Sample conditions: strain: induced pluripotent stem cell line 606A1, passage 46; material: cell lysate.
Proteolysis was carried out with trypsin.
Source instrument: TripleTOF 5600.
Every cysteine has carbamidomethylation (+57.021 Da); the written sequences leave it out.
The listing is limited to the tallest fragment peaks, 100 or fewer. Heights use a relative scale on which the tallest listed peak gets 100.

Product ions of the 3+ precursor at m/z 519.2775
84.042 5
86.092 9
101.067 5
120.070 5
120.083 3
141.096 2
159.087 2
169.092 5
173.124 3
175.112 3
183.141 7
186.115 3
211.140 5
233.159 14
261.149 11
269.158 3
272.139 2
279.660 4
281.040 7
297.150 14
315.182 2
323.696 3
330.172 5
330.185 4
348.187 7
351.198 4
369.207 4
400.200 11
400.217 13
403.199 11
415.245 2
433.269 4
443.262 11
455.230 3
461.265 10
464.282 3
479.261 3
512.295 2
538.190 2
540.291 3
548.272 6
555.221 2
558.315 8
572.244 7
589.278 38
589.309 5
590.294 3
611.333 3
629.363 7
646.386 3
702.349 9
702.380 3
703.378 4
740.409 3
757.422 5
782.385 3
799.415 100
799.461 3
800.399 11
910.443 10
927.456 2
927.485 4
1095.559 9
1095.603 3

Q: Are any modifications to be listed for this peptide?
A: No, there is none to report.

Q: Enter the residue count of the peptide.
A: Number of residues: 13.

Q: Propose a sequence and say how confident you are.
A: LFSLPAQPLWNNR (confidence 99%)

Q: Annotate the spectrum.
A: [(403.20, "y3"), (589.28, "y4"), (702.38, "y5"), (799.42, "y6"), (400.22, "y6++"), (927.49, "y7"), (1095.56, "y9"), (348.19, "b3"), (461.27, "b4"), (558.32, "b5"), (629.36, "b6"), (757.42, "b7"), (272.14, "y2-NH3"), (572.24, "y4-NH3"), (782.39, "y6-NH3"), (910.44, "y7-NH3"), (330.19, "b3-H2O"), (443.26, "b4-H2O"), (740.41, "b7-NH3"), (233.16, "a2"), (120.08, "immonium F")]

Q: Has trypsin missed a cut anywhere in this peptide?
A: None.

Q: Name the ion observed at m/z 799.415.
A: Ion: y6. m/z: 799.415. Corresponds to the last 6 residues (PLWNNR), charge 1+.

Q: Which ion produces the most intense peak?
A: m/z 799.415 is identified as y6, representing the last 6 residues (PLWNNR), charge 1+.